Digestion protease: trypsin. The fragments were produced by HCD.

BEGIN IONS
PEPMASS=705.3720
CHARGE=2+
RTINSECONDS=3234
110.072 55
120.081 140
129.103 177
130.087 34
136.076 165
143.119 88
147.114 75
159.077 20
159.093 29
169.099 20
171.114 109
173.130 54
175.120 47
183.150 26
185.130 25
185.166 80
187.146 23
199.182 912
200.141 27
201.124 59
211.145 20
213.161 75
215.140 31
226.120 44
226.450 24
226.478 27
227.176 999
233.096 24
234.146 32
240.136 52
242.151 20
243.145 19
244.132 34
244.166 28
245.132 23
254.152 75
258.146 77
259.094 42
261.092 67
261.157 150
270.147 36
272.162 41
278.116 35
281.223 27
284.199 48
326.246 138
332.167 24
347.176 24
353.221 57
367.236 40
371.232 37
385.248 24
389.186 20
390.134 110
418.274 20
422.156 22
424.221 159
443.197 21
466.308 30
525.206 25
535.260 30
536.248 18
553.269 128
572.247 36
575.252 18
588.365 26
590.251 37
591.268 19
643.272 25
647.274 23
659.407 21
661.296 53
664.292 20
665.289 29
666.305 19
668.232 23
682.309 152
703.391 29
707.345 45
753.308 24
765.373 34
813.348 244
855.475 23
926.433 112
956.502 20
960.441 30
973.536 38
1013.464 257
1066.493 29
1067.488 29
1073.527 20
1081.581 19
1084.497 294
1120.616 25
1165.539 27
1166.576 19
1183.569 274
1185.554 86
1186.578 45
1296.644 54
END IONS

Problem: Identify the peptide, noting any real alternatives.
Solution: ILIGSIMEEYNK
Certainty: almost certain

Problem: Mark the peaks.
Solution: b2 227.176 | a2 199.182 | y10 1183.569 | y8 1013.464 | y6 813.348 | y1-18 129.103 | imm(Y) 136.076 | y3 424.221 | y5 682.309 | y2 261.157 | y4 553.269 | y7 926.433 | int(MEE) 390.134 | int(IG) 171.114 | int(IG-28) 143.119 | int(IGS) 258.146 | y1 147.114 | int(ME) 261.092 | int(SI) 201.124 | y11 1296.644 | int(SI-28) 173.130 | int(IGS-18) 240.136 | int(LIG) 284.199 | int(EE) 259.094 | int(LIGS) 371.232 | int(YN) 278.116 | y1-17 130.087 | y2-17 244.132 | b5-18 466.308 | y4-18 535.260 | y5-17 665.289 | int(ME-28) 233.096 | int(SIM) 332.167 | int(IM) 245.132 | int(EEY) 422.156 | y5-18 664.292 | int(GSIM) 389.186 | y2-18 243.145

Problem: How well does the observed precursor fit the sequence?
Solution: Theoretical m/z 705.3709; mass error +1.6 ppm.